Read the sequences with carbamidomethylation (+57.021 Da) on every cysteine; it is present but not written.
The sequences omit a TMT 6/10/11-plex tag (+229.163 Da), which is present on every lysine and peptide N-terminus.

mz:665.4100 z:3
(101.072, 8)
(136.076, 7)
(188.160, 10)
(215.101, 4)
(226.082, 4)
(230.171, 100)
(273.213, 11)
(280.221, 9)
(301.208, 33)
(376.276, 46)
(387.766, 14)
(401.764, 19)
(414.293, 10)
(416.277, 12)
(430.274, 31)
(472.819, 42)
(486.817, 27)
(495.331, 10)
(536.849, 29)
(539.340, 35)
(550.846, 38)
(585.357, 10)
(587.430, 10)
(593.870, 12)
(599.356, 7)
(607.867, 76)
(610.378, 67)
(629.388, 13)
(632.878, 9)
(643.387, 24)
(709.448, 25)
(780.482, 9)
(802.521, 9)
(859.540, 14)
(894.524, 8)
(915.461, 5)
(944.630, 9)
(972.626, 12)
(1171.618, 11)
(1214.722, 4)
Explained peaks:
m/z 376.276: y1
m/z 539.340: y2
m/z 610.378: y3
m/z 709.448: y4
m/z 780.482: y5
m/z 894.524: y6
m/z 587.430: b1
m/z 802.521: b3
m/z 401.764: b3++
m/z 859.540: b4
m/z 430.274: b4++
m/z 972.626: b5
m/z 486.817: b5++
m/z 550.846: b6++
m/z 1214.722: b7
m/z 607.867: b7++
m/z 643.387: b8++
m/z 599.356: b7-NH3++
m/z 944.630: a5
m/z 101.072: immonium Q
m/z 136.076: immonium Y
m/z 230.171: whole tag
Suggested sequence: KSQGLQNAVAYK
Confidence in the match: confident
PTMs: only the fixed ones; Backbone bonds with an ion: 10 of 11; Source protein: Nebulin-related-anchoring protein (Nrap, Q80XB4); Residues: 738-749; Protein's organism: Mus musculus; Measured neutral mass: 1993.208 Da; Residues the ladder does not order: S2-Q3

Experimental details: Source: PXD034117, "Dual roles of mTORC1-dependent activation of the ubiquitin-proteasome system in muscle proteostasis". The sample is from Mus musculus. Sample conditions: material: skeletal muscle. Enzyme used for proteolysis: trypsin. The instrument in this experiment was Q Exactive HF.